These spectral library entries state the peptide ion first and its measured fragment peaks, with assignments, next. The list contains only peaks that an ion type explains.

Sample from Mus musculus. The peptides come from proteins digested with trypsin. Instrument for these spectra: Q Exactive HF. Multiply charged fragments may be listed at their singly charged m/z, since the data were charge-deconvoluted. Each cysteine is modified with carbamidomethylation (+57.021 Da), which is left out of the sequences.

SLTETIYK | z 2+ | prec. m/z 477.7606
129.103|16 [y1-H2O]; 130.087|8 [y1-NH3];
136.076|21 [immonium Y]; 147.113|11 [y1];
173.129|100 [a2]; 187.145|5 [int(LT-CO)];
201.124|15 [b2]; 203.103|2 [int(TE-CO)];
215.140|3 [int(LT)]; 231.099|3 [int(TE)];
292.166|1 [y2-H2O]; 310.177|21 [y2];
314.136|6 [int(TET-H2O)]; 332.146|9 [int(TET)];
368.699|1 [y6-H2O++]; 423.261|3 [y3];
468.758|6 [parent-H2O++]; 524.310|13 [y4];
653.351|3 [y5]; 736.389|3 [y6-H2O];
754.401|45 [y6]
Confidence: near certain, 99%